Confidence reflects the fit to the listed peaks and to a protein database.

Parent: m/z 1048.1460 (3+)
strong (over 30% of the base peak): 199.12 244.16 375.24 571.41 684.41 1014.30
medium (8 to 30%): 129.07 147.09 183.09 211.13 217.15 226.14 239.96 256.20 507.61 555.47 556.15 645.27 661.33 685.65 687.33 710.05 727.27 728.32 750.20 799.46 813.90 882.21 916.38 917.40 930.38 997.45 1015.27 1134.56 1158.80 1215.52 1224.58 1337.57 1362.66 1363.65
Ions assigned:
m/z 147.09: y1
m/z 244.16: y2
m/z 375.24: y3
m/z 571.41: y5
m/z 684.41: y6
m/z 799.46: y7
m/z 930.38: y8
m/z 1215.52: y11
m/z 1362.66: y12
m/z 1014.30: b10
m/z 556.15: b11^2
m/z 1224.58: b12
m/z 1337.57: b13
m/z 727.27: b14^2
m/z 129.07: y1-H2O
m/z 916.38: b10-H3PO4
m/z 226.14: y2-H2O or b3-NH3
m/z 507.61: b10^2 or b11-H3PO4^2
m/z 1015.27: b10 iso1
m/z 1363.65: y12 iso1
Proposed peptides:
* NGATGPHS(ph)PDPLLDEQAFGDLMDLPVMPK | 75%
* NGAT(ph)GPHSPDPLLDEQAFGDLMDLPVMPK | 20%
Source protein: CDC42 effector protein (Rho GTPase binding) 4 (Predicted), isoform CRA_a (Cdc42ep4, A0A8I5Y758) | Taxon: Rattus norvegicus | Precursor neutral mass: 3141.416 Da

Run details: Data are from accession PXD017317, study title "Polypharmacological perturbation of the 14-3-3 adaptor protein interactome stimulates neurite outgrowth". This sample is of Rattus norvegicus origin. Conditions of this sample: material: cortical neuron lysate; time: 7 days in vitro; extract: GST-14-3-3 epsilon pull-down. Digest: trypsin. Measured on Orbitrap Fusion. Fragment masses are of low resolution, good to about 0.5 m/z.